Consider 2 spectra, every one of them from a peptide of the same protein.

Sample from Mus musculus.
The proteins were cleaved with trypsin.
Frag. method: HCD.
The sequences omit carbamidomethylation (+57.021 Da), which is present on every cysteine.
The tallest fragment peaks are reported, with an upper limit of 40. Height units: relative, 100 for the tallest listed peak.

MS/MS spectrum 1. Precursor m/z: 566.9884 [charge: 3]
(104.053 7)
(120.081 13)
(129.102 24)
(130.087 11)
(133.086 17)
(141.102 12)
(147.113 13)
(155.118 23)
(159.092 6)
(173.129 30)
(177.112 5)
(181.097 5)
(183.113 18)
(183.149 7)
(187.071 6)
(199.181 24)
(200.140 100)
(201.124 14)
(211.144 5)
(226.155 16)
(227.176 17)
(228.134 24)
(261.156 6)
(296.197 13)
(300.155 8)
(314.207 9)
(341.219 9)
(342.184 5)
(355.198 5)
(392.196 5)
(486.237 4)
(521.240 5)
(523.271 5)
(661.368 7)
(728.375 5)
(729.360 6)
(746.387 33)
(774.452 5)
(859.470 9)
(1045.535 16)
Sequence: NILLSIGELPKEMNK
Confidence in the match: firm
Ion assignments: 147.113 -> y1 +K, 261.156 -> y2 +N, 392.196 -> y3 +M, 521.240 -> y4 +E, 746.387 -> y6 +PK, 859.470 -> y7 +L, 1045.535 -> y9 +GE, 523.271 -> y9^2+, 228.134 -> b2 +NI, 341.219 -> b3 +L, 129.102 -> y1-H2O, 130.087 -> y1-NH3, 728.375 -> y6-H2O, 729.360 -> y6-NH3, 200.140 -> a2, 173.129 -> LS-CO internal, 183.113 -> LS-H2O internal, 183.149 -> LP-CO internal, 187.071 -> GE internal, 199.181 -> IL-CO internal, 201.124 -> LS internal, 211.144 -> LP internal, 226.155 -> PK internal, 227.176 -> IL internal, 296.197 -> LLS-H2O internal, 300.155 -> IGE internal, 314.207 -> LLS internal, 355.198 -> PKE internal, 486.237 -> PKEM internal, 104.053 -> imm(M)

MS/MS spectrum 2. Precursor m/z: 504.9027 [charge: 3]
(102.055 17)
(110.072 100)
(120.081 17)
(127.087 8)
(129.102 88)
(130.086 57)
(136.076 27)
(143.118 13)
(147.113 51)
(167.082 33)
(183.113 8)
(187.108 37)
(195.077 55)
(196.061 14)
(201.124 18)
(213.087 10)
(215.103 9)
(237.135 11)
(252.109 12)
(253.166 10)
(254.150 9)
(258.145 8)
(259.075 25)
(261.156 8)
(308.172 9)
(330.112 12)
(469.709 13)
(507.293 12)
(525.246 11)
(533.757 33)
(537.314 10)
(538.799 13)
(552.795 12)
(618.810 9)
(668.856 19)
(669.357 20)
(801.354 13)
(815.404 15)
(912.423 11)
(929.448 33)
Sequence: EM(+15.99)AVHNYDRFSK
Confidence in the match: firm
Ion assignments: 147.113 -> y1 +K, 537.314 -> y4 +RFS, 815.404 -> y6 +YD, 929.448 -> y7 +N, 533.757 -> y8^2+ +H, 618.810 -> y10^2+ +AV, 129.102 -> y1-H2O, 130.086 -> y1-NH3, 912.423 -> y7-NH3, 525.246 -> y8-NH3^2+, 213.087 -> b2-CH4SO, 259.075 -> b2-H2O, 330.112 -> b3-H2O, 102.055 -> a1, 237.135 -> VH internal, 252.109 -> HN internal, 308.172 -> AVH internal, 110.072 -> imm(H), 120.081 -> imm(F), 136.076 -> imm(Y)

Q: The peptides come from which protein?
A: Microsomal triglyceride transfer protein large subunit (Mttp, O08601).

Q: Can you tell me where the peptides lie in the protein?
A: NILLSIGELPKEMNK (558-572), EMAVHNYDRFSK (598-609).

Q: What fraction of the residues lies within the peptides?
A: Of 894 residues, they cover 27 (3%).